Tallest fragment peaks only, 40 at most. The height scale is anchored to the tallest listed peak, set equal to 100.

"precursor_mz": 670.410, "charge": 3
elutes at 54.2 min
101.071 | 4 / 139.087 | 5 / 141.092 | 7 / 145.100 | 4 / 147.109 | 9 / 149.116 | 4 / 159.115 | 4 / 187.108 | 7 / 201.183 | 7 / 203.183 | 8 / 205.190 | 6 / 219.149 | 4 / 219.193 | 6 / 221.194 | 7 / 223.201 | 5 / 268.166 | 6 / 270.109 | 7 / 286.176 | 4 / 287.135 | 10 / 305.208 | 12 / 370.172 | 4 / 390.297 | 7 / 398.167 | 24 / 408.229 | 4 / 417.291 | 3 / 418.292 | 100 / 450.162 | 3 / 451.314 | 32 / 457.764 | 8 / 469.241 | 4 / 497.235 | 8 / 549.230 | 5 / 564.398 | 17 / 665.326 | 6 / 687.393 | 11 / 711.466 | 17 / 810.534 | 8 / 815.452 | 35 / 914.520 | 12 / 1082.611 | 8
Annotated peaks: Q immonium at 101.071, int VS at 187.108, int VVS-H2O at 268.166, int PGD at 270.109, int VVS at 286.176, a1+ at 390.297, int PGDQ at 398.167, b1+ at 418.292, y1+ at 451.314, int PGDQV at 497.235, y2+ at 564.398, b4+ at 687.393, y3+ at 711.466, y4+ at 810.534, b5+ at 815.452, b6+ at 914.520, b8-H2O+ at 1082.611
Plausible peptides:
1. [iTRAQ8plex]-IPGDQVVSVVFIK[iTRAQ8plex], probability 99%
Formula: C80[13C]14H157N21[15N]2O24
Calculated monoisotopic mass: 2008.2182 Da
Intensity explained: 69%
Cleavages seen: 8 of 12
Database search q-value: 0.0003
Precursor neutral mass: 2008.208 Da
Stretches of unproven order: P2-D4, V7-V9

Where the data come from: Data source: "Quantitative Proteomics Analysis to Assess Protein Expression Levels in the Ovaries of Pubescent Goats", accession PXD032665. Species sampled: Capra hircus. The sample was digested using trypsin. Tandem mass spectra were obtained on Q Exactive HF.